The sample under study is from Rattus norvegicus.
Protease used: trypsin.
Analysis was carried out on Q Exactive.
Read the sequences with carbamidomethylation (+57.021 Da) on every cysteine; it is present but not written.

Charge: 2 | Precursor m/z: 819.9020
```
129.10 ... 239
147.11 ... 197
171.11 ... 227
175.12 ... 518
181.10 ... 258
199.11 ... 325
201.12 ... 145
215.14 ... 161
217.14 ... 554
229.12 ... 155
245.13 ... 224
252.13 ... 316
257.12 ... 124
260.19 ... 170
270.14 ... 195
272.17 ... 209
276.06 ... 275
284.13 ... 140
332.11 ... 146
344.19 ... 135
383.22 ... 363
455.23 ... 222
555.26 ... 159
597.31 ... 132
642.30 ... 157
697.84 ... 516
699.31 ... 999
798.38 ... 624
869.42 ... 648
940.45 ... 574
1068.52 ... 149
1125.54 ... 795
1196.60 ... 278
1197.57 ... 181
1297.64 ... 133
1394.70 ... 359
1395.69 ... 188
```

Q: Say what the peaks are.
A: 171.11 internal-AV, 175.12 y1, 181.10 internal-PT-H2O, 199.11 internal-PT, 217.14 a2, 245.13 b2, 252.13 internal-PTA-H2O, 257.12 internal-AGQ, 270.14 internal-PTA, 383.22 y3, 555.26 y5, 642.30 y6, 697.84 y15^2, 699.31 y7, 798.38 y8, 869.42 y9, 940.45 y10, 1068.52 y11, 1125.54 y12, 1196.60 y13, 1297.64 y14, 1394.70 y15

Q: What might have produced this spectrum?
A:
  MLPTAGQAAVGSGDAHR	almost certain